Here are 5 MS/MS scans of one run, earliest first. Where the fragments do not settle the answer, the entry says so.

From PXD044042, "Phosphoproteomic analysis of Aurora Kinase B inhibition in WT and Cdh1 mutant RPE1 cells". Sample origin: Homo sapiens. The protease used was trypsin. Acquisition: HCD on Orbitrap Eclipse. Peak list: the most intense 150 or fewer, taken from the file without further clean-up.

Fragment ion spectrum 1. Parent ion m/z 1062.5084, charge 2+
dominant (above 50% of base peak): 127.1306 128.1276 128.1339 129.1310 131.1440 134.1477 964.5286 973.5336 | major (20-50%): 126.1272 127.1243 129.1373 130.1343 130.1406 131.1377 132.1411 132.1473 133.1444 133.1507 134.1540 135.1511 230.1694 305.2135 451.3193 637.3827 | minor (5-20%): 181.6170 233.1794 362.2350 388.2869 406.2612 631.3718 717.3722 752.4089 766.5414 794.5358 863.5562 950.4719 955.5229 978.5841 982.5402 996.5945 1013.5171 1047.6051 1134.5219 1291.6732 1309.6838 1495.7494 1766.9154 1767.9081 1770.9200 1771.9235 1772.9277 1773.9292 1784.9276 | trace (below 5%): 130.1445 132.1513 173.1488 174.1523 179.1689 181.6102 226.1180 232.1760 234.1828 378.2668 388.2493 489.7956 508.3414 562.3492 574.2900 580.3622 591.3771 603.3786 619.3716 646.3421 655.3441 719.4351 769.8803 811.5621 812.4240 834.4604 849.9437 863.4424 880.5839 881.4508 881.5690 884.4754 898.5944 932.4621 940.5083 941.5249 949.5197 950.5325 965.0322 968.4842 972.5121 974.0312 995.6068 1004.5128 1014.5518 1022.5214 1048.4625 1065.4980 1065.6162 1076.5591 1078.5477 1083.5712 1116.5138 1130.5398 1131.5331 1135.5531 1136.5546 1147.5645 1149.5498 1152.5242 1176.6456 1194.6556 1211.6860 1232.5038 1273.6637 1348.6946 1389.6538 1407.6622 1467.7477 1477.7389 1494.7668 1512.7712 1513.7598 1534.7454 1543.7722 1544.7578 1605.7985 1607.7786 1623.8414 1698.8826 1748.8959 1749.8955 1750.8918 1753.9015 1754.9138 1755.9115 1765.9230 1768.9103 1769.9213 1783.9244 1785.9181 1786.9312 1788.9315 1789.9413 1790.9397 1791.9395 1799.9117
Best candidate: [+304.2071]-GK[+304.2071]S[+79.9663]DS[+79.9663]EDGEK[+304.2071], almost certain, 99%
Share of listed intensity explained: 64%
Backbone bonds with an ion: 8 of 9
Taxon: Homo sapiens
Measured neutral mass: 2123.002 Da
Assignments:
126.13 → tag reporter
127.12 → tag reporter
127.13 → tag reporter
128.13 → tag reporter
128.13 → tag reporter
129.13 → tag reporter
129.14 → tag reporter
130.13 → tag reporter
130.14 → tag reporter
130.14 → tag reporter
131.14 → tag reporter
131.14 → tag reporter
132.14 → tag reporter
132.15 → tag reporter
132.15 → tag reporter
133.14 → tag reporter
133.15 → tag reporter
134.15 → tag reporter
134.15 → tag reporter
135.15 → tag reporter
305.21 → whole tag
362.24 → b_1+
451.32 → y_1+
562.35 → y_2-H2O+
580.36 → y_2+
619.37 → y_3-H2O+
637.38 → y_3+
752.41 → y_4+
766.54 → a_2+
794.54 → b_2+
863.44 → y_5-H2O+
863.56 → b_3-H3PO4+
881.45 → y_5+
950.47 → y_6-H3PO4+
978.58 → b_4-H3PO4+
1013.52 → p-H3PO4++
1065.50 → y_7-H3PO4+
1076.56 → b_4+
1232.50 → y_8-H3PO4+
1389.65 → b_7-H3PO4+

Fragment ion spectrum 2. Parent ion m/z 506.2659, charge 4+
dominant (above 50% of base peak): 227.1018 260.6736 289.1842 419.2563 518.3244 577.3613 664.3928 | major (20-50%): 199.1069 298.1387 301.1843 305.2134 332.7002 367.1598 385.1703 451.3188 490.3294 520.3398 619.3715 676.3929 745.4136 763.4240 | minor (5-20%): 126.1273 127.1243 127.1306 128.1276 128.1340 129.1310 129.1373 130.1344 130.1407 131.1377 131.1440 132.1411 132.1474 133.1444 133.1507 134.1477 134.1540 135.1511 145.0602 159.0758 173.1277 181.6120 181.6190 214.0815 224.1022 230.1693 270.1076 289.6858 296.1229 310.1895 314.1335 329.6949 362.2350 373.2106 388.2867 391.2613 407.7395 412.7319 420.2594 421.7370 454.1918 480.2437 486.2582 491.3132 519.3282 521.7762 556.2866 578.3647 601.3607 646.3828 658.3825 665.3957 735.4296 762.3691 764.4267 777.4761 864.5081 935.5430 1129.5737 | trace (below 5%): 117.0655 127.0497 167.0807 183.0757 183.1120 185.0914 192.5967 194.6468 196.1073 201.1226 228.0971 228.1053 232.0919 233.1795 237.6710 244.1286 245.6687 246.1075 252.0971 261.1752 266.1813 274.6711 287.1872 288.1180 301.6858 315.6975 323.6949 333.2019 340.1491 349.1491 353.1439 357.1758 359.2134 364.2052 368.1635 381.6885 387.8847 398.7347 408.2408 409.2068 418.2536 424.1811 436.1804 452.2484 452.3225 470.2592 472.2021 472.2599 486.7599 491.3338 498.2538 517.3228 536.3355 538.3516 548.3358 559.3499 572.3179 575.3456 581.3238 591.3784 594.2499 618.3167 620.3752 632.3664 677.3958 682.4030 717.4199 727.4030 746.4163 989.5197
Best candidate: [+304.2071]-GGVTGSPEASISGS[+79.9663]K[+304.2071], almost certain, 99%
Share of listed intensity explained: 78%
Backbone bonds with an ion: 10 of 14
Taxon: Homo sapiens
Measured neutral mass: 2021.034 Da
Assignments:
117.07 → int. GS-CO
126.13 → tag reporter
127.05 → int. GS-H2O
127.12 → tag reporter
127.13 → tag reporter
128.13 → tag reporter
128.13 → tag reporter
129.13 → tag reporter
129.14 → tag reporter
130.13 → tag reporter
130.14 → tag reporter
131.14 → tag reporter
131.14 → tag reporter
132.14 → tag reporter
132.15 → tag reporter
133.14 → tag reporter
133.15 → tag reporter
134.15 → tag reporter
134.15 → tag reporter
135.15 → tag reporter
145.06 → int. GS
159.08 → int. TG
167.08 → int. SP-H2O
173.13 → int. VT-CO
183.11 → int. VT-H2O
185.09 → int. SP
199.11 → int. PE-CO
201.12 → int. VT
227.10 → int. PE
228.10 → int. TGS-H2O
228.11 → int. PE isotope
246.11 → int. TGS
260.67 → y_2-H3PO4++
261.18 → y_2-H3PO4++ isotope
270.11 → int. EAS-H2O
288.12 → int. EAS
289.18 → y_3-H3PO4++
289.69 → y_3-H3PO4++ isotope
296.12 → int. SPE-H2O
298.14 → int. PEA
305.21 → whole tag
314.13 → int. SPE
332.70 → y_4-H3PO4++
333.20 → y_4-H3PO4++ isotope
362.24 → b_1+
381.69 → y_4++
385.17 → int. SPEA
391.26 → a_2+
419.26 → b_2+
420.26 → b_2+ isotope
451.32 → y_1+
452.32 → y_1+ isotope
490.33 → a_3+
491.33 → a_3+ isotope
498.25 → int. PEASI
518.32 → b_3+
519.33 → b_3+ isotope
520.34 → y_2-H3PO4+
577.36 → y_3-H3PO4+
578.36 → y_3-H3PO4+ isotope
581.32 → y_9-H3PO4++
591.38 → a_4+
601.36 → b_4-H2O+
618.32 → y_2+
619.37 → b_4+
620.38 → b_4+ isotope
658.38 → b_5-H2O+
664.39 → y_4-H3PO4+
665.40 → y_4-H3PO4+ isotope
676.39 → b_5+
677.40 → b_5+ isotope
735.43 → a_6+
745.41 → b_6-H2O+
746.42 → b_6-H2O+ isotope
762.37 → y_4+
763.42 → b_6+
764.43 → b_6+ isotope
777.48 → y_5-H3PO4+
864.51 → y_6-H3PO4+
935.54 → y_7-H3PO4+
989.52 → b_8+
1129.57 → b_10-H2O+

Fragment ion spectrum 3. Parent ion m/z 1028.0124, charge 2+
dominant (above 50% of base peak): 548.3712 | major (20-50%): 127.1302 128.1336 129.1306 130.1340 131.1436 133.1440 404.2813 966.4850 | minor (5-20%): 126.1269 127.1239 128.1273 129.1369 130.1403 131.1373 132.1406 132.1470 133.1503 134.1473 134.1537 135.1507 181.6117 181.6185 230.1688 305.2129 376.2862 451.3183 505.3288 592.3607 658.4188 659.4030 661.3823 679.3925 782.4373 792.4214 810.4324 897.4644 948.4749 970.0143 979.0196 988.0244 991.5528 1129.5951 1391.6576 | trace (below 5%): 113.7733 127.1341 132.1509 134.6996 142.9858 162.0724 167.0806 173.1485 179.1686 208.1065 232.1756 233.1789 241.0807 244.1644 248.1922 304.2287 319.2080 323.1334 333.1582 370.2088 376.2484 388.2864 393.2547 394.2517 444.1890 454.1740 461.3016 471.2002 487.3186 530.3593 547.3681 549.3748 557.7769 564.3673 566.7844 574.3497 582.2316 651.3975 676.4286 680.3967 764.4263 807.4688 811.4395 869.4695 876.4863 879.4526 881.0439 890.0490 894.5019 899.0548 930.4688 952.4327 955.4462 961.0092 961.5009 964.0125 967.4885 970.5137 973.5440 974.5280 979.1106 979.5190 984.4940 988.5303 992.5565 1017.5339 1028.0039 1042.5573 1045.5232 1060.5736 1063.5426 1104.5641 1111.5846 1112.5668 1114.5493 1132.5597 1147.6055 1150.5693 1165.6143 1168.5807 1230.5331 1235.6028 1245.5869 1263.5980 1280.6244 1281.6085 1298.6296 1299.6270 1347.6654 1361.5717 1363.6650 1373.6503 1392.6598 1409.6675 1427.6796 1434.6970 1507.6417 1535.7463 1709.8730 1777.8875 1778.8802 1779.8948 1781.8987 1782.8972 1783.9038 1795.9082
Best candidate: [+304.2071]-VTSSMSS[+79.9663]PSMQPK[+304.2071], almost certain, 99%
Share of listed intensity explained: 78%
Backbone bonds with an ion: 12 of 12
Taxon: Homo sapiens
Measured neutral mass: 2054.010 Da
Assignments:
126.13 → tag reporter
127.12 → tag reporter
127.13 → tag reporter
127.13 → tag reporter
128.13 → tag reporter
128.13 → tag reporter
129.13 → tag reporter
129.14 → tag reporter
130.13 → tag reporter
130.14 → tag reporter
131.14 → tag reporter
131.14 → tag reporter
132.14 → tag reporter
132.15 → tag reporter
132.15 → tag reporter
133.14 → tag reporter
133.15 → tag reporter
134.15 → tag reporter
134.15 → tag reporter
135.15 → tag reporter
305.21 → whole tag
376.29 → a_1+
404.28 → b_1+
444.19 → int. PSMQ
451.32 → y_1+
487.32 → b_2-H2O+
505.33 → b_2+
530.36 → y_2-H2O+
548.37 → y_2+
549.37 → y_2+ isotope
564.37 → a_3+
574.35 → b_3-H2O+
592.36 → b_3+
651.40 → a_4+
658.42 → y_3-H2O+
659.40 → y_3-NH3+
661.38 → b_4-H2O+
676.43 → y_3+
679.39 → b_4+
680.40 → b_4+ isotope
782.44 → a_5+
792.42 → b_5-H2O+
807.47 → y_4+
810.43 → b_5+
811.44 → b_5+ isotope
869.47 → a_6+
876.49 → y_5-H2O+
879.45 → b_6-H2O+
894.50 → y_5+
897.46 → b_6+
966.49 → b_7-H3PO4+
967.49 → b_7-H3PO4+ isotope
973.54 → y_6-H2O+
974.53 → y_6-NH3+
979.02 → p-H3PO4++
979.52 → p-H3PO4++ isotope
991.55 → y_6+
992.56 → y_6+ isotope
1028.00 → p++
1060.57 → y_7-H3PO4+
1063.54 → b_8-H3PO4+
1147.61 → y_8-H3PO4+
1150.57 → b_9-H3PO4+
1230.53 → b_9-H2O+
1245.59 → y_8+
1281.61 → b_10-H3PO4+
1361.57 → b_10-H2O+
1409.67 → b_11-H3PO4+
1507.64 → b_11+

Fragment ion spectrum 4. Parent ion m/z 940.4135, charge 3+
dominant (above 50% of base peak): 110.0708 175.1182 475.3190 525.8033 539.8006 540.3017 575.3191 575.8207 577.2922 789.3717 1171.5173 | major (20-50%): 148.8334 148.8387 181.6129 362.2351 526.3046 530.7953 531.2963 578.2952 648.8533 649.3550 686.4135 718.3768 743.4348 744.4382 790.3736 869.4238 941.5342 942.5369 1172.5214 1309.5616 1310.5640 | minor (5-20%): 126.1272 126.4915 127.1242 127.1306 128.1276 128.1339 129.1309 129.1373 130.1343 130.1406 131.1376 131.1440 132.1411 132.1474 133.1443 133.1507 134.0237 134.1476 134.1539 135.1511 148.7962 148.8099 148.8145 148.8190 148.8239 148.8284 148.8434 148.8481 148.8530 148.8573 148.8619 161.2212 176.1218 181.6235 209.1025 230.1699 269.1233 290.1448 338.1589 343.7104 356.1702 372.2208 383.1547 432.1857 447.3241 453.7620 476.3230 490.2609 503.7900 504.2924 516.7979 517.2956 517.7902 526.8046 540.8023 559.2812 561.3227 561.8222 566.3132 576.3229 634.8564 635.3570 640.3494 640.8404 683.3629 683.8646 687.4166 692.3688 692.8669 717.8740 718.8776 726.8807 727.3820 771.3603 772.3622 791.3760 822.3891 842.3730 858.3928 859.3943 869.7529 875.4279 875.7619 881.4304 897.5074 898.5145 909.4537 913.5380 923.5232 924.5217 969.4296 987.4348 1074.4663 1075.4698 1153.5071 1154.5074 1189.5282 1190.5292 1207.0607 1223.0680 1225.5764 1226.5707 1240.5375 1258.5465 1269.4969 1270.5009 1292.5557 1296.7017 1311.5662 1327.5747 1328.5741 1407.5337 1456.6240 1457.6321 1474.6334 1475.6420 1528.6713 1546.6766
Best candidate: [+304.2071]-GLPNGPTHAFSS[+79.9663]PSES[+79.9663]PDSTVDR, about even, 60%; alternatively [+304.2071]-GLPNGPTHAFS[+79.9663]SPSES[+79.9663]PDSTVDR, less likely, 35%
Positional isomers that this scan does not fully resolve.
Taxon: Homo sapiens
Measured neutral mass: 2818.219 Da
Assignments (first sequence):
110.07 → imm. H
126.13 → tag reporter
127.12 → tag reporter
127.13 → tag reporter
128.13 → tag reporter
128.13 → tag reporter
129.13 → tag reporter
129.14 → tag reporter
130.13 → tag reporter
130.14 → tag reporter
131.14 → tag reporter
131.14 → tag reporter
132.14 → tag reporter
132.15 → tag reporter
133.14 → tag reporter
133.15 → tag reporter
134.15 → tag reporter
134.15 → tag reporter
135.15 → tag reporter
175.12 → y_1+
176.12 → y_1+ isotope
209.10 → int. HA
269.12 → int. PNG
290.14 → y_2+
356.17 → int. HAF
362.24 → b_1+
447.32 → a_2+
475.32 → b_2+
476.32 → b_2+ isotope
490.26 → y_4+
530.80 → b_8-H2O++
531.30 → b_8-H2O++ isotope
539.80 → b_8++
540.30 → b_8++ isotope
540.80 → b_8++ 2nd isotope
559.28 → y_5-H2O+
566.31 → b_9-H2O++
575.32 → b_9++
575.82 → b_9++ isotope
576.32 → b_9++ 2nd isotope
577.29 → y_5+
578.30 → y_5+ isotope
648.85 → b_10++
649.36 → b_10++ isotope
683.36 → b_11-H2O++
683.86 → b_11-H2O++ isotope
686.41 → b_4+
687.42 → b_4+ isotope
692.37 → b_11++
692.87 → b_11++ isotope
726.88 → b_12-H3PO4++
727.38 → b_12-H3PO4++ isotope
743.43 → b_5+
744.44 → b_5+ isotope
771.36 → y_7-H2O+
789.37 → y_7+
790.37 → y_7+ isotope
791.38 → y_7+ 2nd isotope
858.39 → y_8-H3PO4+
859.39 → y_8-H3PO4+ isotope
923.52 → b_7-H2O+
987.43 → y_9-H3PO4+
1074.47 → y_10-H3PO4+
1171.52 → y_11-H3PO4+
1172.52 → y_11-H3PO4+ isotope
1269.50 → y_11+
1270.50 → y_11+ isotope
1296.70 → b_10+

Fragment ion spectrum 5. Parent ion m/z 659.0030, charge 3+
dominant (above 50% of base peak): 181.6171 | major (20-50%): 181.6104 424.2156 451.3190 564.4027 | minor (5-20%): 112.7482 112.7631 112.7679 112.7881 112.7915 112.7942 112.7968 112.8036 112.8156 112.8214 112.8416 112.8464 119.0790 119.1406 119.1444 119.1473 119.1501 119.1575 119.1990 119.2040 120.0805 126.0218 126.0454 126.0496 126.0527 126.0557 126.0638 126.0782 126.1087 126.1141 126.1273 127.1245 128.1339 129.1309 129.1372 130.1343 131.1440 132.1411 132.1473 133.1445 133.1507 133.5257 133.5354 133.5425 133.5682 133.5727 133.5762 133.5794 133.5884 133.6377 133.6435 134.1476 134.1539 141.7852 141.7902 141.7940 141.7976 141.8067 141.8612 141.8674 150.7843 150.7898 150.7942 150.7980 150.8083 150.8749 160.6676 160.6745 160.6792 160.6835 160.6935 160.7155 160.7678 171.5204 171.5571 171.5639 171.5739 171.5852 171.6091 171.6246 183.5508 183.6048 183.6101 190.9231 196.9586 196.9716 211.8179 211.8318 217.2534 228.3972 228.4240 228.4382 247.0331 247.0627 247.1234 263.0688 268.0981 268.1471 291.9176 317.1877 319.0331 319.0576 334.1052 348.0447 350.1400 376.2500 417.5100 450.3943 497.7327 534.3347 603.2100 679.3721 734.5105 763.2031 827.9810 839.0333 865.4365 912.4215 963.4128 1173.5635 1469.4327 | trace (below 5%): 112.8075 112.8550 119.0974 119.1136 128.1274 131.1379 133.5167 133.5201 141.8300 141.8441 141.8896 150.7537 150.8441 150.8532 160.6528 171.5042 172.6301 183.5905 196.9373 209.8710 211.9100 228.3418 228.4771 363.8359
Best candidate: [+304.2071]-ASS[+79.9663]FADM[+15.9949]MGILK[+304.2071], less likely, 35%; alternatively [+304.2071]-AS[+79.9663]SFADMM[+15.9949]GILK[+304.2071], less likely, 30%; alternatively [+304.2071]-AS[+79.9663]SFADM[+15.9949]MGILK[+304.2071], less likely, 25%
Positional isomers that this scan does not fully resolve.
Taxon: Homo sapiens
Measured neutral mass: 1973.987 Da
Assignments (first sequence):
120.08 → imm. F
126.13 → tag reporter
127.12 → tag reporter
128.13 → tag reporter
128.13 → tag reporter
129.13 → tag reporter
129.14 → tag reporter
130.13 → tag reporter
131.14 → tag reporter
131.14 → tag reporter
132.14 → tag reporter
132.15 → tag reporter
133.14 → tag reporter
133.15 → tag reporter
134.15 → tag reporter
134.15 → tag reporter
376.25 → b_1+
451.32 → y_1+
564.40 → y_2+
679.37 → b_4-H3PO4+
734.51 → y_4+
865.44 → b_6-H3PO4+
963.41 → b_6+